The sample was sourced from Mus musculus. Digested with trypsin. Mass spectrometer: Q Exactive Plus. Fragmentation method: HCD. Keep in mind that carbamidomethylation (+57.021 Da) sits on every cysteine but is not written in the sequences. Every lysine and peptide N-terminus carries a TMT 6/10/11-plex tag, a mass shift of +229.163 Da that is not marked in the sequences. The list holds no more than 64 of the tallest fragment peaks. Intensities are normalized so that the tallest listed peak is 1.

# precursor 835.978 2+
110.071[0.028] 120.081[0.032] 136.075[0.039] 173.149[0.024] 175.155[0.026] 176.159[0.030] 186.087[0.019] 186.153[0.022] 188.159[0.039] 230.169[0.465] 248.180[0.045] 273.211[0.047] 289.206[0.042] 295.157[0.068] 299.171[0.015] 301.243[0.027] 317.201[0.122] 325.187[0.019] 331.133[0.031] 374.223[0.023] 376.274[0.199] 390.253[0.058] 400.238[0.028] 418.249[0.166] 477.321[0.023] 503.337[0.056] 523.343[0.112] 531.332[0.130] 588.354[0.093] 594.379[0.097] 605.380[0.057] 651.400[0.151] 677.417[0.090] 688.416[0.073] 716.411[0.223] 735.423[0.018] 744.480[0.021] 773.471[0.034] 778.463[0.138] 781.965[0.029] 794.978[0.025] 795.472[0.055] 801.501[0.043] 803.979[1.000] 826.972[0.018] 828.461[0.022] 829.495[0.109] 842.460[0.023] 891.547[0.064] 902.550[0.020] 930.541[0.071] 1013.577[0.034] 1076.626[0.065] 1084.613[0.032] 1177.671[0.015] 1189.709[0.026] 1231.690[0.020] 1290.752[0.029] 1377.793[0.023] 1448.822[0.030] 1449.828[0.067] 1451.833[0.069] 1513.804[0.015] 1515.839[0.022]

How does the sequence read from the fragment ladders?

The precursor is at m/z 835.978, its charge is 2+, and its neutral mass is 1669.941 Da.

With water plus a proton (19.018) as the starting point, the y ladder from the C-terminus reads:
y1 376.274: +357.256 = K(+229.16)
y2 523.343: +147.069 = F
y3 594.379: +71.036 = A
y5 842.460: +248.081 = a gap that may be M(+15.99) + T (this step gives no order)
Delta (MH+ - last y): 828.49 = a gap that this step does not resolve

b series (read from the N-terminus; start 1.007, a proton):
b1 317.201: +316.194 = S with the terminal +229.16
b2 418.249: +101.048 = T
b3 531.332: +113.083 = L/I
b4 588.354: +57.022 = G
b5 716.411: +128.057 = Q
b6 829.495: +113.084 = L/I
b7 930.541: +101.046 = T

Joining the ladders at b 930.541 and y 594.379: 147.04 = M(+15.99)

The peptide STLGQITM[Oxidation]AFK is the match, with a theoretical mass of 1669.948 Da. Caveat: nothing in these steps tells L from I.

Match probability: 99%
Peaks accounted for:
  376.274 y1
  523.343 y2
  594.379 y3
  842.460 y5
  317.201 b1
  418.249 b2
  531.332 b3
  588.354 b4
  716.411 b5
  829.495 b6
  930.541 b7
  677.417 y4-CH4SO
  778.463 y5-CH4SO
  891.547 y6-CH4SO
  1076.626 y8-CH4SO
  1189.709 y9-CH4SO
  1290.752 y10-CH4SO
  400.238 b2-H2O
  1013.577 b8-CH4SO
  1084.613 b9-CH4SO
  1231.690 b10-CH4SO
  289.206 a1
  390.253 a2
  503.337 a3
  688.416 a5
  801.501 a6
  902.550 a7
  803.979 parent-CH4SO²⁺
  826.972 parent-H2O²⁺
  299.171 internal LGQ
  120.081 imm(F)
  230.169 cleaved tag